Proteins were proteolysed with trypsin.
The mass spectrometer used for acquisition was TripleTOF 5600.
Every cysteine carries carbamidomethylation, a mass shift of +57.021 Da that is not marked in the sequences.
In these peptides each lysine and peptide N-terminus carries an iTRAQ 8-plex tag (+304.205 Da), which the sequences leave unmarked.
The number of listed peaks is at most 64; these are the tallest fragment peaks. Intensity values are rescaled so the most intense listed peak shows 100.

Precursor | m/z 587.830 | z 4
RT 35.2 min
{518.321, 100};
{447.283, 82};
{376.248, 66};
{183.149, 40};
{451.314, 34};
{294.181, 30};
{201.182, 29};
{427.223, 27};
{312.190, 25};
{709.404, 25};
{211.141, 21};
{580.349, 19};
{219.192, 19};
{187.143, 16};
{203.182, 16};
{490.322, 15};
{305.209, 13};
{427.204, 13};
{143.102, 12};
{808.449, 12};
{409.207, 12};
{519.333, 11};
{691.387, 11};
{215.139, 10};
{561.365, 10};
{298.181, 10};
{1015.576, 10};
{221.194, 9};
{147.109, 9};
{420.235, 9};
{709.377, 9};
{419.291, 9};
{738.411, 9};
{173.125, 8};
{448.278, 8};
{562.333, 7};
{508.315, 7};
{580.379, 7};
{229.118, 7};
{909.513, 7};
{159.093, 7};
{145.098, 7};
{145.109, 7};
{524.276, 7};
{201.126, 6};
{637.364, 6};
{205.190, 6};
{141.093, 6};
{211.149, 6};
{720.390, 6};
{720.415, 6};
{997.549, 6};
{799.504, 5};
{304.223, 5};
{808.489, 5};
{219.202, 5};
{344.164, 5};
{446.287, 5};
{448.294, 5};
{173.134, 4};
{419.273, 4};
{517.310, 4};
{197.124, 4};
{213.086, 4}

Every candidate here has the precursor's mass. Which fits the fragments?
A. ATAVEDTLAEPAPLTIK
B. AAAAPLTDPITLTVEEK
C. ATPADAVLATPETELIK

Candidate B: AAAAPLTDPITLTVEEK. Matches among the b and y ions: 2 for A, 11 for B and 2 for C.

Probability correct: 0.99
Matched peaks: TV-CO internal 173.125; PL-CO internal 183.149; LT-CO internal 187.143; LT-H2O internal 197.124; TV internal 201.126; PL internal 211.141; DP internal 213.086; LT internal 215.139; VE internal 229.118; PLT-H2O internal 294.181; cleaved tag 305.209; PLT internal 312.190; b1 376.248; a2 419.291; PLTD internal 427.223; b2 447.283; b2 M+1 448.294; y1 451.314; a3 490.322; b3 518.321; b3 M+1 519.333; PLTDP internal 524.276; y7^2+ 562.333; y2 580.349; y3-H2O 691.387; y3 709.404; b6 799.504; y4 808.489; y5 909.513; b8-H2O 997.549; b8 1015.576